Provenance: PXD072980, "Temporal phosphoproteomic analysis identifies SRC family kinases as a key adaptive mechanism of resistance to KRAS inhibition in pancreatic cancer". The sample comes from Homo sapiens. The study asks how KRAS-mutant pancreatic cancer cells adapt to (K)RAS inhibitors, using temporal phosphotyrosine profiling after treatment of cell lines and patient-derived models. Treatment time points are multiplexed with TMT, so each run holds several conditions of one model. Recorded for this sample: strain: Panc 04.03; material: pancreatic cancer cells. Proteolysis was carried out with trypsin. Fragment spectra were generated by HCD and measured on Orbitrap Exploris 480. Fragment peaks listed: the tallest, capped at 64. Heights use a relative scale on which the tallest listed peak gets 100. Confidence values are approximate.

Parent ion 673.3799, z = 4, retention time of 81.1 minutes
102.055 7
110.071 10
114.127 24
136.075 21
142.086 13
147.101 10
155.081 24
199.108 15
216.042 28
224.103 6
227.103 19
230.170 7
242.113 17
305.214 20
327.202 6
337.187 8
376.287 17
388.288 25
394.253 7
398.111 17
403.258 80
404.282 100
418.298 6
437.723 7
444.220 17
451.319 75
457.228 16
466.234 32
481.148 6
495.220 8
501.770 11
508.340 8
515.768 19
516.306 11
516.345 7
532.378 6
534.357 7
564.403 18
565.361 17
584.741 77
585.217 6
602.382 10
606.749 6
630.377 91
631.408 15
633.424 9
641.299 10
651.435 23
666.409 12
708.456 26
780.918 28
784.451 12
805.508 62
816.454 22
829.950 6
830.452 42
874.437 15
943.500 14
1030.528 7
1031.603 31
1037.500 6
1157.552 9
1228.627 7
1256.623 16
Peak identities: y1 = 451.319, y2 = 564.403, y3 = 651.435, y4 = 708.456, y5 = 805.508, y5^2 = 403.258, y7 = 1031.603, y7^2 = 516.306, b1 = 404.282, b3 = 630.377, b5 = 784.451, b8^2 = 780.918, b9^2 = 830.452, b11^2 = 943.500, y3-H2O = 633.424, y5-H2O^2 = 394.253, a1 = 376.287, a3 = 602.382, internal PG = 155.081, internal PE-CO = 199.108, internal PGS-H2O = 224.103, internal PE = 227.103, internal PGS = 242.113, internal PGY(+79.97) = 398.111, internal TK(+304.21)-H2O = 516.345, internal K(+304.21)V = 532.378, internal TK(+304.21) = 534.357, internal PGY(+79.97)TK(+304.21)V = 1030.528, immonium E = 102.055, immonium Y = 136.075, immonium Y(ph) = 216.042, whole tag = 305.214
Possible identities:
- (+304.21)-VPEPGY(+79.97)TK(+304.21)VPEPGSIK(+304.21), probability 98%
Elemental formula: C102[13C]21H200N21[15N]6O36P
Bond coverage: 10 of 15
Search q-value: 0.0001
Precursor neutral mass: 2689.490 Da